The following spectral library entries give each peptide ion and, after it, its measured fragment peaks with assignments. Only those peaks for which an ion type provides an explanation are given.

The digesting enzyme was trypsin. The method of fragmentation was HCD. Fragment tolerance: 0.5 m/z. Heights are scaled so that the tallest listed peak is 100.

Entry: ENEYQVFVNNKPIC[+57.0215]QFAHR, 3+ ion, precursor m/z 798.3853
[175.11, 9] y1+;
[216.12, 4] a2+;
[226.08, 13] b2-H2O+;
[244.08, 7] b2+;
[312.15, 4] y2+;
[345.09, 3] a3+;
[355.12, 14] b3-H2O+;
[355.94, 4] b3-H2O+ isotope;
[373.18, 8] b3+;
[530.31, 8] y4+;
[658.24, 3] y5+;
[815.93, 8] y13++;
[818.39, 12] y6+;
[931.45, 9] y7+;
[1028.52, 100] y8+;
[1029.43, 27] y8+ isotope;
[1075.51, 4] y17++;
[1156.71, 5] y9+;
[1157.52, 3] y9+ isotope;
[1270.55, 10] y10+;
[1271.68, 4] y10+ isotope;
[1384.68, 11] y11+;
[1483.73, 6] y12+;
[1630.94, 6] y13+;
[1631.75, 3] y13+ isotope
Confidence in the match: 99%

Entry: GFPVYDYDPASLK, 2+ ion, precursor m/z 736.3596
[129.18, 9] y1-H2O+;
[136.09, 7] Imm-Y;
[147.09, 8] y1+;
[177.12, 87] a2+;
[187.12, 2] b2-H2O+;
[260.22, 4] y2+;
[274.12, 11] a3+;
[284.04, 2] b3-H2O+;
[302.15, 8] b3+;
[347.23, 16] y3+;
[400.22, 3] y4-H2O+;
[515.33, 100] y5+;
[516.24, 16] y5+ isotope;
[564.29, 3] b5+;
[613.27, 2] y6-NH3+;
[630.29, 11] y6+;
[793.42, 16] y7+;
[794.38, 6] y7+ isotope;
[908.44, 17] y8+;
[909.46, 4] y8+ isotope;
[957.31, 3] b8+;
[1071.53, 38] y9+;
[1072.49, 16] y9+ isotope;
[1170.56, 17] y10+;
[1171.38, 4] y10+ isotope;
[1267.60, 11] y11+;
[1268.54, 4] y11+ isotope
Confidence in the match: 99%

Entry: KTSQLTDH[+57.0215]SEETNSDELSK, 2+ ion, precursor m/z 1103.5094
[147.18, 26] y1+;
[212.04, 64] b2-H2O+;
[216.10, 24] y2-H2O+;
[234.17, 100] y2+;
[347.18, 59] y3+;
[476.28, 87] y4+;
[591.18, 45] y5+;
[659.21, 27] b6+;
[774.37, 73] b7+;
[893.44, 31] y8+;
[968.51, 59] b8+;
[988.89, 32] y17++;
[1039.43, 47] y18++;
[1055.56, 39] b9+;
[1094.39, 55] parent-H2O++;
[1133.46, 24] y10-H2O+;
[1184.54, 23] b10+;
[1238.46, 52] y11+;
[1285.53, 26] a11+;
[1414.56, 51] b12+ or y12-H2O+;
[1432.66, 39] y12+;
[1528.62, 35] b13+;
[1597.68, 26] b14-H2O+;
[1648.63, 26] y14+;
[1730.64, 25] b15+;
[1731.63, 29] b15+ isotope
Confidence in the match: 90%

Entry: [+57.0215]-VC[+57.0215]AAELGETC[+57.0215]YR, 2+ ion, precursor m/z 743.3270
[129.08, 100] a1+;
[175.14, 25] y1+;
[289.13, 21] a2+;
[317.03, 21] b2+;
[321.20, 7] y2-NH3+;
[388.14, 21] b3+;
[459.25, 16] b4+;
[481.20, 4] y3-NH3+;
[498.18, 6] y3+;
[582.28, 7] y4-NH3+;
[588.25, 5] b5+;
[599.27, 23] y4+;
[728.21, 7] y5+;
[768.37, 5] y6-NH3+;
[785.37, 45] y6+;
[786.29, 24] y6+ isotope;
[898.44, 44] y7+;
[899.43, 15] y7+ isotope;
[1009.39, 5] y8-H2O+;
[1027.47, 35] y8+;
[1028.54, 7] y8+ isotope;
[1098.46, 45] y9+;
[1169.55, 71] y10+;
[1312.52, 6] y11-NH3+;
[1329.56, 43] y11+;
[1330.56, 14] y11+ isotope
Confidence in the match: 85%